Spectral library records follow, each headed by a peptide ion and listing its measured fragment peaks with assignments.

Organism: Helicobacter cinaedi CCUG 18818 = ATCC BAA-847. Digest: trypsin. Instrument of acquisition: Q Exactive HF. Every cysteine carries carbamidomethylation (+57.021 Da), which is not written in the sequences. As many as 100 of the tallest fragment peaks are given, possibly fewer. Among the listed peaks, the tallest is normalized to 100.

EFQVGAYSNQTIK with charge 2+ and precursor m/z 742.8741
101.071 : 40 = Imm-Q,
110.072 : 13,
112.076 : 8,
120.081 : 69 = Imm-F,
126.999 : 6,
129.103 : 62 = y1-H2O,
130.086 : 11 = y1-NH3,
136.076 : 41 = Imm-Y,
137.060 : 17,
147.113 : 28 = y1,
149.060 : 6,
152.056 : 9,
157.134 : 8,
167.070 : 30,
175.119 : 49,
177.102 : 12,
183.112 : 11,
185.129 : 10,
185.165 : 8,
200.140 : 15,
205.098 : 8,
207.113 : 17 = internal AY-CO,
216.098 : 8,
231.113 : 29,
235.107 : 12 = internal AY,
244.092 : 10,
249.123 : 43 = a2,
259.109 : 33 = b2-H2O,
260.196 : 11 = y2,
262.119 : 27,
267.116 : 7,
273.120 : 16,
276.134 : 19 = internal FQ,
277.119 : 10 = b2,
290.135 : 10,
301.106 : 47,
304.010 : 47,
306.146 : 16,
350.134 : 10,
387.166 : 60 = b3-H2O,
391.160 : 28,
405.178 : 36 = b3,
413.178 : 11,
458.316 : 9,
468.268 : 9,
474.259 : 14,
489.303 : 10 = y4,
493.201 : 8 = internal YSNQ,
543.258 : 10 = b5-H2O,
572.383 : 11,
607.274 : 12,
690.376 : 30 = y6,
699.396 : 8,
707.317 : 11,
724.343 : 9,
725.332 : 14,
735.438 : 16,
853.440 : 25 = y7,
924.482 : 17 = y8,
925.468 : 9,
947.505 : 41,
964.486 : 11 = y9-NH3,
972.513 : 22,
981.493 : 100 = y9,
1059.537 : 22,
1080.569 : 37 = y10,
1123.543 : 15,
1142.365 : 10,
1191.589 : 10 = y11-NH3
Match confidence: 0.99

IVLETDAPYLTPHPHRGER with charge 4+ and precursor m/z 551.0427
102.055 : 6 = Imm-E,
107.050 : 4,
110.072 : 21 = Imm-H,
120.081 : 9,
129.102 : 28,
130.086 : 9,
136.076 : 23 = Imm-Y,
147.113 : 17,
169.134 : 5,
175.119 : 27 = y1,
183.149 : 35,
185.165 : 83 = a2,
195.076 : 4,
199.181 : 4,
209.103 : 5,
213.087 : 5,
213.160 : 45 = b2,
213.905 : 6,
215.140 : 27 = internal LT,
217.082 : 14 = internal TD,
217.137 : 4,
228.135 : 6,
233.129 : 17 = internal PY-CO,
235.120 : 10 = internal PH,
242.149 : 6,
243.134 : 24 = internal LE,
244.166 : 5,
251.150 : 5,
260.196 : 10,
261.124 : 12 = internal PY,
263.106 : 7,
275.208 : 4,
288.119 : 7 = internal TDA,
304.026 : 9,
324.130 : 9,
326.244 : 5 = b3,
328.112 : 10,
342.164 : 10,
361.186 : 6 = y3,
374.207 : 4 = internal PYL,
376.202 : 19 = y6^2,
399.151 : 4,
409.219 : 5,
436.218 : 6 = y7-NH3^2,
437.215 : 23,
444.733 : 9 = y7^2,
457.248 : 5,
459.207 : 7 = internal LETD,
475.252 : 8 = internal PYLT,
484.744 : 9 = y8-NH3^2,
487.257 : 11 = y12^3,
487.589 : 12 = y12^3 M+1,
493.258 : 49 = y8^2,
508.288 : 5,
521.767 : 10,
529.269 : 5,
536.282 : 36,
542.782 : 9,
543.781 : 30 = y9^2,
591.319 : 9 = y10-H2O^2,
600.323 : 53 = y10^2,
619.311 : 4,
655.303 : 12,
673.347 : 6 = y11-NH3^2,
681.855 : 45 = y11^2,
683.316 : 21,
684.331 : 13,
685.319 : 5,
708.370 : 6,
709.372 : 6 = internal PYLTPH,
712.330 : 5,
721.370 : 6 = y12-H2O^2,
721.871 : 15 = y12-NH3^2,
730.381 : 100 = y12^2,
734.371 : 15 = y6-NH3,
742.395 : 5 = b7,
751.403 : 14 = y6,
752.396 : 4,
756.353 : 45,
756.896 : 5 = y13-H2O^2,
761.348 : 8,
765.899 : 46 = y13^2,
799.371 : 4,
802.426 : 7,
823.421 : 18 = y14^2,
825.373 : 9,
839.471 : 4,
842.397 : 14,
873.936 : 30 = y15^2,
874.437 : 41 = y15^2 M+1,
888.472 : 10,
929.452 : 6 = y16-H2O^2,
938.453 : 15 = y16^2,
938.968 : 9,
966.493 : 21,
967.492 : 26 = y8-H2O,
968.483 : 16 = y8-NH3,
985.503 : 4 = y8,
988.477 : 11,
994.418 : 4
Match confidence: 0.99

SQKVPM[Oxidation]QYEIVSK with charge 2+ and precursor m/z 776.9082
102.521 : 2,
105.066 : 8,
110.071 : 6,
112.076 : 3,
129.102 : 81 = y1-H2O,
130.086 : 4 = y1-NH3,
136.062 : 5,
136.076 : 9 = Imm-Y,
147.113 : 15 = y1,
152.057 : 5,
175.119 : 18,
181.061 : 9,
183.149 : 7,
191.851 : 4,
192.102 : 5,
195.150 : 4,
196.119 : 3,
198.087 : 4 = b2-H2O,
213.159 : 5,
215.138 : 5,
215.253 : 7,
215.275 : 5,
215.296 : 4,
216.098 : 40 = b2,
216.135 : 4 = y2-H2O,
226.118 : 5,
228.171 : 5,
229.119 : 4,
230.395 : 4,
234.145 : 14 = y2,
237.124 : 5,
240.136 : 4,
244.166 : 7,
256.169 : 4,
270.178 : 5,
280.128 : 5,
303.998 : 6,
304.037 : 6,
327.167 : 5 = b3-NH3,
333.212 : 8 = y3,
344.195 : 20 = b3,
373.154 : 8 = internal PM[Oxidation]Q,
384.225 : 6,
392.113 : 7,
423.728 : 5,
425.252 : 15 = b4-H2O,
443.262 : 67 = b4,
446.298 : 7 = y4,
551.258 : 6,
555.778 : 7 = y9^2,
587.820 : 5,
601.262 : 6,
665.257 : 13 = internal PM[Oxidation]QYE,
708.350 : 4,
714.350 : 10,
714.864 : 11,
715.367 : 12,
723.372 : 10,
723.870 : 100,
745.861 : 16,
813.410 : 10,
830.473 : 7,
849.424 : 5,
877.406 : 12,
934.425 : 12,
935.432 : 20,
1045.502 : 8,
1046.551 : 61 = y9-CH4SO,
1110.549 : 54 = y9,
1145.627 : 5 = y10-CH4SO,
1209.624 : 6 = y10,
1273.650 : 4,
1289.667 : 8
Match confidence: 0.99

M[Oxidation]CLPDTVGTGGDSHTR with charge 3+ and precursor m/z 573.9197
101.071 : 7,
101.107 : 2,
102.056 : 2,
110.072 : 16 = Imm-H,
110.079 : 2,
112.709 : 2,
113.071 : 3,
120.081 : 5,
129.102 : 33,
130.086 : 6,
131.082 : 3 = internal GT-CO,
136.076 : 12,
141.065 : 5 = internal GT-H2O,
143.118 : 5,
147.113 : 8,
159.076 : 6 = internal GT,
165.069 : 22,
171.113 : 3,
173.128 : 7,
175.119 : 13 = y1,
183.113 : 3,
185.092 : 5 = internal PD-CO,
193.098 : 4,
198.086 : 4,
207.116 : 5 = y3^2,
211.145 : 3 = internal LP,
213.087 : 20 = internal PD,
215.281 : 6,
215.306 : 7,
226.118 : 4,
237.124 : 4,
244.074 : 5 = b2-CH4SO,
258.147 : 4,
266.153 : 3,
276.167 : 8 = y2,
291.047 : 5,
296.124 : 13 = internal PDT-H2O,
303.997 : 5,
304.031 : 6,
308.073 : 49 = b2,
314.135 : 20 = internal PDT,
325.008 : 4,
330.148 : 5,
336.656 : 5 = y6^2,
344.646 : 4,
357.160 : 16 = b3-CH4SO,
365.168 : 16 = y7^2,
367.198 : 4,
385.214 : 5,
406.686 : 5 = y8-H2O^2,
413.213 : 6,
415.691 : 5 = y8^2,
416.199 : 4,
421.157 : 58 = b3,
435.197 : 12 = y9-H2O^2,
444.205 : 7 = y9^2,
498.717 : 4,
500.257 : 42 = y4,
544.265 : 4 = y11^2,
587.253 : 4,
615.282 : 12 = y5,
632.297 : 4,
633.229 : 7 = b5,
641.294 : 9 = y13-H2O^2,
650.296 : 9 = y13^2,
652.269 : 4,
672.303 : 15 = y6,
695.292 : 4,
697.301 : 4,
706.292 : 5 = a6,
716.275 : 9 = b6-H2O,
729.327 : 67 = y7,
734.287 : 16 = b6,
744.601 : 4,
826.369 : 4,
830.370 : 19 = y8,
836.455 : 6,
869.381 : 26 = y9-H2O,
887.396 : 100 = y9,
986.458 : 12 = y10,
1087.509 : 11 = y11,
1197.626 : 4,
1202.525 : 8 = y12
Match confidence: 0.99

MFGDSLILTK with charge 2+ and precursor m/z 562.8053
104.053 : 33 = Imm-M,
110.072 : 3,
120.081 : 40 = Imm-F,
129.102 : 15 = y1-H2O,
130.065 : 5,
130.087 : 6 = y1-NH3,
132.081 : 10,
136.076 : 10,
143.118 : 2,
147.113 : 13 = y1,
158.096 : 2,
159.092 : 2,
173.129 : 4 = internal SL-CO,
175.120 : 5,
177.102 : 5 = internal FG-CO,
183.111 : 2 = internal SL-H2O,
187.144 : 2 = internal LT-CO,
199.180 : 4 = internal LI-CO,
200.140 : 5,
201.124 : 6 = internal SL,
203.118 : 1,
204.135 : 1,
205.097 : 3 = internal FG,
206.100 : 42,
215.139 : 3 = internal LT,
227.175 : 3 = internal LI,
230.150 : 3 = y2-H2O,
231.112 : 2,
234.145 : 3,
242.077 : 2 = internal GDS-H2O,
248.160 : 18 = y2,
251.121 : 100 = a2,
260.089 : 5 = internal GDS,
261.160 : 2,
274.188 : 2,
279.079 : 3,
279.116 : 7 = b2,
286.139 : 2,
296.197 : 2 = internal SLI-H2O,
298.138 : 2 = internal DSL-H2O,
304.030 : 6,
313.154 : 1,
314.206 : 7 = internal SLI,
316.151 : 2 = internal DSL,
320.123 : 4 = internal FGD,
327.166 : 5,
336.139 : 3 = b3,
343.236 : 2 = y3-H2O,
345.178 : 6,
355.161 : 13,
361.244 : 27 = y3,
373.171 : 16 = internal GDSL,
389.146 : 2,
402.248 : 2,
407.155 : 1 = internal FGDS,
420.214 : 2,
427.295 : 1,
429.236 : 2 = internal DSLI,
433.204 : 2,
440.253 : 2,
441.232 : 2,
456.216 : 3,
456.319 : 2 = y4-H2O,
457.213 : 2,
458.261 : 6,
468.245 : 6,
474.229 : 3,
474.329 : 12 = y4,
475.221 : 2,
486.256 : 15,
492.246 : 4,
502.224 : 2,
515.334 : 1,
520.241 : 6,
533.301 : 2,
554.312 : 3,
569.292 : 3,
570.286 : 2,
571.348 : 2,
581.328 : 2,
587.303 : 3,
587.416 : 2 = y5,
599.339 : 3,
605.330 : 2,
615.311 : 1,
633.332 : 4,
647.342 : 2,
674.446 : 10 = y6,
676.342 : 3,
682.379 : 2,
700.389 : 2,
701.377 : 1,
716.364 : 2,
746.402 : 1,
789.472 : 7 = y7,
828.482 : 4 = y8-H2O,
846.493 : 49 = y8,
846.681 : 2,
849.398 : 2,
993.561 : 19 = y9
Match confidence: 0.99